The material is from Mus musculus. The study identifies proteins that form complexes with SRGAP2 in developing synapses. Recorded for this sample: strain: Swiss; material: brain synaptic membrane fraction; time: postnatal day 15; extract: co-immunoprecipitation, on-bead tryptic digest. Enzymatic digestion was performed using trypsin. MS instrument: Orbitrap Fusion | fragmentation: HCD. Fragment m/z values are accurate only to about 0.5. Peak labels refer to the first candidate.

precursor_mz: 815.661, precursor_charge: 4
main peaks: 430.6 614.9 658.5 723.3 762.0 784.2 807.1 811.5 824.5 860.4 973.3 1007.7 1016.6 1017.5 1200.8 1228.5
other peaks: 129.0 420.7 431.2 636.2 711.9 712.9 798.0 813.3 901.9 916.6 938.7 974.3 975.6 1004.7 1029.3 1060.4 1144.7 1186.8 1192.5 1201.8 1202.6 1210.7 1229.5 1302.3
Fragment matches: 420.7: b8++, 430.6: y7++, 614.9: y11++, 636.2: y5, 658.5: y12++, 711.9: b13++, 723.3: y6, 798.0: y15-H2O++, 807.1: y15++, 811.5: parent-H2O++++, 824.5: b15++, 860.4: y7, 916.6: b17++, 973.3: y8 or b18++, 1007.7: b19-H2O++, 1016.6: b19++, 1029.3: b29+++, 1060.4: y9, 1200.8: b23++, 1210.7: y22++, 1228.5: y11, 1229.5: y11 M+1
Suggested sequence: QGRDANPTPTRDLPQPSLSPASLHSQGFER [strong]
Chemical formula: C138H219N45O47
Explained intensity: 63%
Bonds covered: 11 of 29
Protein: Oxysterol-binding protein-related protein 8 (Osbpl8, B9EJ86)
Protein positions: 47-76
Species: Mus musculus